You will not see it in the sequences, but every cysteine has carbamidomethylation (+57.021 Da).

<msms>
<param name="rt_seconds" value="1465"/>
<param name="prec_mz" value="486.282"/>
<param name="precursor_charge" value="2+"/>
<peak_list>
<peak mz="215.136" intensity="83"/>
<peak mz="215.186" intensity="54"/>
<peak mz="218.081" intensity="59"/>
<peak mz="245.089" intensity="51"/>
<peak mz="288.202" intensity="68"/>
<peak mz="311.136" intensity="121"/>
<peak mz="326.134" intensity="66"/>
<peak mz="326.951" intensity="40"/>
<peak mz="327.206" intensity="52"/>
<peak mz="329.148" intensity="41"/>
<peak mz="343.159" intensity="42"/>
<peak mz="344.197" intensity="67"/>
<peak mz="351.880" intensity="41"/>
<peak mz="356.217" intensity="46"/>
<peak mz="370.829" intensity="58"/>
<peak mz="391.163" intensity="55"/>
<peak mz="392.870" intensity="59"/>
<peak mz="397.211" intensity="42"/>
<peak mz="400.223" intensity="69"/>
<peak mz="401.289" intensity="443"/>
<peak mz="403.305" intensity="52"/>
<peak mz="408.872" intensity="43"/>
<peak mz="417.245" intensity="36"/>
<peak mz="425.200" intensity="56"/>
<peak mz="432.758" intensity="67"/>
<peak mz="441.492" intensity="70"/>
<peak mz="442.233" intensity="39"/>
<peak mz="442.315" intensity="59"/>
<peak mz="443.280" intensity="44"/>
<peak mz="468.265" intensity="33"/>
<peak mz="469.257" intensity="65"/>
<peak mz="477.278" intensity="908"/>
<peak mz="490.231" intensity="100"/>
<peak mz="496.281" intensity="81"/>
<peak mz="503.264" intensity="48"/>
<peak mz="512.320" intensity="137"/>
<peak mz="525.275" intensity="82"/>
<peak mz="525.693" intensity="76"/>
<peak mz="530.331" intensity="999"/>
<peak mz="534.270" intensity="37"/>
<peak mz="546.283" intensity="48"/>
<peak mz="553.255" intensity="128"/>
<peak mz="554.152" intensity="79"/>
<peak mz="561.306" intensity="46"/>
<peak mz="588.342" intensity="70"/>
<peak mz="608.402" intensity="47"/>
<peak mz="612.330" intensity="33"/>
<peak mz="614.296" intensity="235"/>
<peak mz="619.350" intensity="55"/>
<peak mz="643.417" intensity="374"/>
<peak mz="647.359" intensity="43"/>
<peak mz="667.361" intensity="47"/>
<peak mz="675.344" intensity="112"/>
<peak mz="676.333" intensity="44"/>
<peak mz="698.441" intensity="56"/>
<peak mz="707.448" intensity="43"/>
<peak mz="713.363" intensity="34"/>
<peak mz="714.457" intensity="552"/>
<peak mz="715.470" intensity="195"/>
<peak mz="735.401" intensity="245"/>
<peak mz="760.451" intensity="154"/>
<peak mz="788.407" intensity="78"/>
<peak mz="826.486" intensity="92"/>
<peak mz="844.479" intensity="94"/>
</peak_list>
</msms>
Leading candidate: QEALELIR (confident, 99%)
Modifications: none; Formula: C42H74N12O14; Calculated monoisotopic mass: 970.5447 Da; Bond coverage: 5 of 7; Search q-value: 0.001; Neutral mass: 970.549 Da; Stretches of unproven order: Q1-E2, I7-R8
Annotated peaks:
| m/z | ion |
|---|---|
| 288.202 | y2 |
| 311.136 | b3-H2O |
| 329.148 | b3 |
| 356.217 | internal-LEL |
| 401.289 | y3 |
| 425.200 | b4-NH3 |
| 442.233 | b4 |
| 477.278 | precursor-H2O 2+ |
| 512.320 | y4-H2O |
| 530.331 | y4 |
| 643.417 | y5 |
| 714.457 | y6 |

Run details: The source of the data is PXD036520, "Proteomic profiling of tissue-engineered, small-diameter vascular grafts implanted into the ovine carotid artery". This one is from Ovis aries. Proteomic profiling of biodegradable small-diameter tissue-engineered vascular grafts explanted from the sheep carotid artery after long-term implantation, to find molecular signatures of graft remodelling or failure. Grafts are compared with intact contralateral carotid arteries from the same animals. The protease here was trypsin. Instrument: timsTOF Pro.